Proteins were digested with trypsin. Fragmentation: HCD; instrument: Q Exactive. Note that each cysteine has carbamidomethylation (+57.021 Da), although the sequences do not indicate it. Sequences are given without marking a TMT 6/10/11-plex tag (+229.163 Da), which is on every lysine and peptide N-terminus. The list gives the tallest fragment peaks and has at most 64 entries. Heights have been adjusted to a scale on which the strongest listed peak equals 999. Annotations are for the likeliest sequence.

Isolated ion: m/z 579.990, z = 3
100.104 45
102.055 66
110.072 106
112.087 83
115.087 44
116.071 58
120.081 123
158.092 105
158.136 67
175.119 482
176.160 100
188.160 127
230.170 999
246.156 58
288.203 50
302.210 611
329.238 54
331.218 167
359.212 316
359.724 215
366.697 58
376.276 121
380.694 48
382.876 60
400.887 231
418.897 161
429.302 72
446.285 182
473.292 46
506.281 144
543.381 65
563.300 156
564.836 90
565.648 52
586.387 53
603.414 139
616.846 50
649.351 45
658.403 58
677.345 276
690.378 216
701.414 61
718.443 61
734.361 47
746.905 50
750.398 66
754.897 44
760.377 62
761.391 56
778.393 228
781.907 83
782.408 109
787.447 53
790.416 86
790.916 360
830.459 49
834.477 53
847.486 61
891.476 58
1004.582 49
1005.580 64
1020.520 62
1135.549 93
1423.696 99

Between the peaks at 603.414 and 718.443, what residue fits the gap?
With a residue mass of 115.027, aspartate (D) matches the gap of 115.029.

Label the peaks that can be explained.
[(102.055, "imm. E"), (112.087, "imm. R-NH3"), (120.081, "imm. F"), (158.092, "y1-NH3"), (175.119, "y1"), (230.170, "tag ion"), (246.156, "y2"), (302.210, "y3++"), (331.218, "a1"), (359.212, "b1"), (359.724, "y4++"), (429.302, "internal-KA"), (473.292, "internal-DK"), (506.281, "b2"), (563.300, "b3"), (586.387, "y3-NH3"), (603.414, "y3"), (616.846, "y9++"), (649.351, "a4"), (677.345, "b4"), (690.378, "y10++"), (701.414, "y4-NH3"), (718.443, "y4"), (746.905, "b9++"), (750.398, "a5"), (760.377, "b5-H2O"), (778.393, "b5"), (830.459, "y5-NH3"), (847.486, "y5"), (891.476, "b6"), (1020.520, "b7"), (1135.549, "b8")]

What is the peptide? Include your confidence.
EFGNTLEDKAR (0.99)

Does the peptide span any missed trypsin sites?
Yes, 1: after K9.

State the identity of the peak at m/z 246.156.
At m/z 246.156 the ion is y2, which denotes the last 2 residues (AR), charge 1+.